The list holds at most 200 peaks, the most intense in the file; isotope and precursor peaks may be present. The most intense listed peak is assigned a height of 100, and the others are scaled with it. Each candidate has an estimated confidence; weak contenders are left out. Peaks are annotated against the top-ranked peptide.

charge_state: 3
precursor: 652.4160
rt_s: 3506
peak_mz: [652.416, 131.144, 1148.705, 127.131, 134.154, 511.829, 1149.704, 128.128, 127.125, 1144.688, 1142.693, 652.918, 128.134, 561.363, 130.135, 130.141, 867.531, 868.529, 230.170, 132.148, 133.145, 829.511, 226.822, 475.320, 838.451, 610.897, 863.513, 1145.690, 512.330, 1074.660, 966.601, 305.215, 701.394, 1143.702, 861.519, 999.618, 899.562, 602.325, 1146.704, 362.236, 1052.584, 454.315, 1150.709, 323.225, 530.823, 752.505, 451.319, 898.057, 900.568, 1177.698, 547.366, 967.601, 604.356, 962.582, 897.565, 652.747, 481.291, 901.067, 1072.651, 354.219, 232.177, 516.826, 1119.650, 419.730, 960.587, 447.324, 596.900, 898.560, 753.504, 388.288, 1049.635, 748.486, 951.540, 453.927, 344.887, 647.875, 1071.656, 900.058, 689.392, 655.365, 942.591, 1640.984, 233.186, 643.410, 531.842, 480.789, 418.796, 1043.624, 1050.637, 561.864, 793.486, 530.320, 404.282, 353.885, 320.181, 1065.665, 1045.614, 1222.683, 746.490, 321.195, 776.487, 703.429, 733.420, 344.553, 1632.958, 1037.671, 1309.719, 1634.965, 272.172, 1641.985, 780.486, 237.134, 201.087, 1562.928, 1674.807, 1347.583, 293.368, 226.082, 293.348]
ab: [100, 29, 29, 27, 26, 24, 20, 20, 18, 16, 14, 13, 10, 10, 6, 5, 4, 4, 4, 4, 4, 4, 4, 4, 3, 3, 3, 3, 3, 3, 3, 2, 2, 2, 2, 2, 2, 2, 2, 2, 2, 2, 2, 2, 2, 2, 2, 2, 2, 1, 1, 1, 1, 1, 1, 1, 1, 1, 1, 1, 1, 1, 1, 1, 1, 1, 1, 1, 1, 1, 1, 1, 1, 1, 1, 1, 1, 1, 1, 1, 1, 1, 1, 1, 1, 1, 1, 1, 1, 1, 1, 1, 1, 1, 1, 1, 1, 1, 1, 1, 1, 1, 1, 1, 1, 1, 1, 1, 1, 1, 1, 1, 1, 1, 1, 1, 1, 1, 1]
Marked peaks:
451.32 y1
1119.65 y7
776.49 y8 2+
404.28 b1
418.80 b2 2+
531.84 b4 2+
703.43 b7 2+
652.42 precursor 3+
305.22 cleaved tag
127.13 tag reporter
127.13 tag reporter
128.13 tag reporter
128.13 tag reporter
130.14 tag reporter
130.14 tag reporter
131.14 tag reporter
132.15 tag reporter
133.15 tag reporter
134.15 tag reporter
652.75 precursor 3+ iso1
Candidate sequences:
1. (+304.21)-VK(+304.21)PEIETVK(+304.21)	0.90
Molecular formula: C71[13C]21H158N14[15N]6O24 | Monoisotopic mass: 1954.2284 Da | Share of listed intensity explained: 51% | Precursor neutral mass: 1954.226 Da | Order not fixed by the main ion series: P3-E4, I5-T7

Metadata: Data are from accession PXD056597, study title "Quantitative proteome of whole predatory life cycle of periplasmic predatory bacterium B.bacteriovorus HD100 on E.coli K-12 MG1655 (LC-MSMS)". Sample species: Bdellovibrio bacteriovorus HD100. Protein cleavage by trypsin. Instrument used: Orbitrap Fusion Lumos.